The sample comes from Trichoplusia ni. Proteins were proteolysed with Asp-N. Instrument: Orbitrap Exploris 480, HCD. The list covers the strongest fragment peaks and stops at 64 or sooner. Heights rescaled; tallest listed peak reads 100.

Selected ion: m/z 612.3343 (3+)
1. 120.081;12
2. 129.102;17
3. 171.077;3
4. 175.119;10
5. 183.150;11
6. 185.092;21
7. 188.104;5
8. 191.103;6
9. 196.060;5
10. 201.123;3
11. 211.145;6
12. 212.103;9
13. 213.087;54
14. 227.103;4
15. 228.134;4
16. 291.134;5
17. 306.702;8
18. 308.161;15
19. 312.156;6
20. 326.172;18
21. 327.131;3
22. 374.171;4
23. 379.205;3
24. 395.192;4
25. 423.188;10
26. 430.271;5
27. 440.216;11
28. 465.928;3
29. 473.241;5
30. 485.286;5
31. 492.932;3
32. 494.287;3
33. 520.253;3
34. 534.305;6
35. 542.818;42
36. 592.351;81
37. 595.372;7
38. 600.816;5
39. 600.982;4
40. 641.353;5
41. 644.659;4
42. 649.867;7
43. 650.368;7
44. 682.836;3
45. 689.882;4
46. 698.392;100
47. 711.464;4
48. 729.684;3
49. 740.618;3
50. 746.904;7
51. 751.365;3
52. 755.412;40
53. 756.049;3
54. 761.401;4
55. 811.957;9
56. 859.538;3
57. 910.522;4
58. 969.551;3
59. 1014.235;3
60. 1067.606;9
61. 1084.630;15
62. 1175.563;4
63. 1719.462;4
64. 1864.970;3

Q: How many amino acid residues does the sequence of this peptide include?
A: 16 residues.

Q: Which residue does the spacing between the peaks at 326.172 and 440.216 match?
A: Observed 114.044, residue mass 114.043, matched to asparagine (N).

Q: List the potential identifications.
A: DPLNPDVPEFVPLARR, 0.99

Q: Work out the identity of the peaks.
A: 120.081 -> imm(F) | 175.119 -> y1 | 183.150 -> int. PL-CO | 185.092 -> a2 | 211.145 -> int. PL | 212.103 -> int. NP | 213.087 -> b2 | 227.103 -> int. PE | 228.134 -> int. LN | 306.702 -> y5^2+ | 308.161 -> b3-H2O | 312.156 -> int. PDV | 326.172 -> b3 | 327.131 -> int. NPD | 374.171 -> int. PEF | 423.188 -> b4-NH3 | 440.216 -> b4 | 473.241 -> int. VPEF | 485.286 -> y8-H2O^2+ | 494.287 -> y8^2+ | 534.305 -> y9-NH3^2+ | 542.818 -> y9^2+ | 592.351 -> y10^2+ | 595.372 -> y5-NH3 | 641.353 -> y11-NH3^2+ | 649.867 -> y11^2+ | 650.368 -> y11^2+ M+1 | 689.882 -> y12-NH3^2+ | 698.392 -> y12^2+ | 711.464 -> y6 | 746.904 -> y13-NH3^2+ | 751.365 -> b7 | 755.412 -> y13^2+ | 811.957 -> y14^2+ | 1067.606 -> y9-NH3 | 1084.630 -> y9

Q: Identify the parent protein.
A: La-related protein 1-like (LOC113508673, A0A7E5X2W4), residues 728 to 743.